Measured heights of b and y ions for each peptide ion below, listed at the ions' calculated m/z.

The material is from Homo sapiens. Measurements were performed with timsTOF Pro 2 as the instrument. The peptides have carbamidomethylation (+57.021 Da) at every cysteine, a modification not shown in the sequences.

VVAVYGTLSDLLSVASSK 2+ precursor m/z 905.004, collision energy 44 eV
270.1812 100 b3
321.1768 35 y3
369.2496 84 b4
392.2140 37 y4
532.3130 32 b5
578.3144 58 y6
589.3344 28 b6
690.3821 46 b7
691.3985 32 y7
803.4662 54 b8
804.4825 47 y8
919.5095 43 y9
1005.5251 26 b10
1006.5415 34 y10
1119.6256 30 y11
1220.6732 32 y12
1277.6947 62 y13
1440.7581 20 y14
1539.8264 19 y15
1610.8635 43 y16

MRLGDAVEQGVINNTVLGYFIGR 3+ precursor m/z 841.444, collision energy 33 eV
232.1404 24 y2
345.2245 53 y3
401.2329 50 b3
492.2929 45 y4
529.2584 69 b10++
578.7926 43 b11++
627.3355 41 y11++
635.3347 58 b12++
644.3185 44 b6
655.3562 41 y5
683.8775 55 y12++
692.3561 4 b13++
712.3777 54 y6
743.3869 51 b7
749.3776 72 b14++
761.9225 37 y14++
799.9014 70 b15++
825.4617 40 y7
825.9517 44 y15++
849.4356 63 b16++
872.4294 34 b8
890.4730 67 y16++
905.9777 100 b17++
924.5302 79 y8
934.4883 48 b18++
1000.4880 36 b9
1016.0200 70 b19++
1025.5779 28 y9
1057.5095 23 b10
1089.5542 29 b20++
1118.0920 37 y21++
1139.6207 38 y10
1146.0963 23 b21++
1156.5779 30 b11
1253.6637 30 y11
1269.6620 33 b12
1366.7478 19 y12
1598.7955 34 b15
1697.8639 22 b16

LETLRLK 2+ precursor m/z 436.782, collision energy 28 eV
243.1339 33 b2
416.2980 7 y3
529.3820 15 y4
613.3668 15 b5
630.4297 100 y5
726.4509 14 b6
759.4723 57 y6

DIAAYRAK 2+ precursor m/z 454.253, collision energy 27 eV
218.1499 3 y2
229.1183 7 b2
300.1554 4 b3
371.1925 2 b4
374.2510 2 y3
537.3143 23 y4
608.3515 43 y5
679.3886 100 y6
690.3569 3 b6
761.3940 1 b7
792.4727 1 y7

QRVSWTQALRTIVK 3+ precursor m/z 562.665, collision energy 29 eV
471.2674 34 b4
515.3244 46 y9++
651.8801 30 y11++
664.3651 72 b11++
720.9072 100 b12++
758.3944 24 b6
770.4413 98 b13++
779.4648 42 y13++
800.5353 76 y7
928.5938 43 y8

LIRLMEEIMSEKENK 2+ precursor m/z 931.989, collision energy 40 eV
390.1983 100 y3
518.2933 51 y4
734.3679 58 y6
885.4863 70 b7
978.4924 99 y8
998.5703 41 b8